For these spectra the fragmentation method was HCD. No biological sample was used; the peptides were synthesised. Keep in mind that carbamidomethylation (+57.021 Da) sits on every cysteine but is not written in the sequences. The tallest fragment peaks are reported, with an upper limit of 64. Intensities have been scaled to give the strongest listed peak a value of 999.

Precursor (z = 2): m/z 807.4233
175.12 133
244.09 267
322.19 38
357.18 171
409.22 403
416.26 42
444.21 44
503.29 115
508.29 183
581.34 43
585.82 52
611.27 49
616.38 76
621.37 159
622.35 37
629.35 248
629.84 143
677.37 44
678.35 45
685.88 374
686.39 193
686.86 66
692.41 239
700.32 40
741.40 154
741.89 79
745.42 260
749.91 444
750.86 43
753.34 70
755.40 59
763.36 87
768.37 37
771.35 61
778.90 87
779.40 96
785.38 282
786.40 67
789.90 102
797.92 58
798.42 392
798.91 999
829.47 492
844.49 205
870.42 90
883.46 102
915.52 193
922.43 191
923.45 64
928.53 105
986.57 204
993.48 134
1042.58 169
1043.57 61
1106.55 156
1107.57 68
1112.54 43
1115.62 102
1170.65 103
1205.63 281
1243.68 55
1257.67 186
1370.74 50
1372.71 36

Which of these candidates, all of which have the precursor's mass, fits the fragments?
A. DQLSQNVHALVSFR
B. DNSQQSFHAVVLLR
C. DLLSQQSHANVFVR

Answer: A

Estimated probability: 99%
Identified fragments:
mz,ion
175.12,y1
244.09,b2
322.19,y2
357.18,b3
409.22,y3
444.21,b4
508.29,y4
585.82,y10^2
621.37,y5
629.35,y11^2
677.37,y12-NH3^2
685.88,y12^2
692.41,y6
741.40,y13-NH3^2
749.91,y13^2
785.38,b7
798.42,precursor-H2O^2
798.91,precursor-NH3^2
829.47,y7
922.43,b8
928.53,y8
993.48,b9
1042.58,y9
1106.55,b10
1170.65,y10
1205.63,b11
1257.67,y11
1370.74,y12
Probably mixed in: EIEQEAAVELSQLR, 2+, precursor 807.92. Ions: y3 416.26, y4 503.29, y5 616.38, b6 700.32, y6 745.42, b7 771.35, y7 844.49, b8 870.42, y8 915.52, y9 986.57, b10 1112.54, y12 1372.71